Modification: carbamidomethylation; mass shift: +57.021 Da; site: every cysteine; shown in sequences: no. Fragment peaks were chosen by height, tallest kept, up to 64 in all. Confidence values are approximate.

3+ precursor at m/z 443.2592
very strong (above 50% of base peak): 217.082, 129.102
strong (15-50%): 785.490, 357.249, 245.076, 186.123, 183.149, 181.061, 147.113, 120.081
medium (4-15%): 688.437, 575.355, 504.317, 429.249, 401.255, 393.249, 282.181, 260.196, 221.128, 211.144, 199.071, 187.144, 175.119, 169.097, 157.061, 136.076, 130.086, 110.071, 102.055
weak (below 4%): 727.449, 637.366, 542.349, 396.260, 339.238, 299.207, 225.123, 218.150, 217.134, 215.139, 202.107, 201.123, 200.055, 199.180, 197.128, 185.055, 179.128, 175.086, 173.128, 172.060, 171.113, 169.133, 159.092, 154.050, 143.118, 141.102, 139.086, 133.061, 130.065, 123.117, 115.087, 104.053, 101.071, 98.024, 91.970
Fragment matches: 102.055 -> immonium E, 120.081 -> immonium F, 129.102 -> y1-H2O, 130.086 -> y1-NH3, 143.118 -> LG-CO internal, 147.113 -> y1, 171.113 -> LG internal, 179.128 -> y3++, 183.149 -> PL-CO internal, 186.123 -> GK internal, 211.144 -> PL internal, 217.082 -> a2, 245.076 -> b2, 260.196 -> y2, 282.181 -> PLA internal, 299.207 -> LGK internal, 339.238 -> y3-H2O, 357.249 -> y3, 393.249 -> y7++, 396.260 -> LGKP internal, 429.249 -> PLAF internal, 504.317 -> y4, 542.349 -> y10++, 575.355 -> y5, 688.437 -> y6, 785.490 -> y7
Interpretation: DELGKPLAFPLK
Confidence: confident
Modifications: none
Matched intensity: 76%
Bond coverage: 8 of 11
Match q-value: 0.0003
Precursor neutral mass: 1326.756 Da

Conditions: Enzyme used for proteolysis: trypsin. The instrument was Q Exactive, and the fragmentation method was HCD.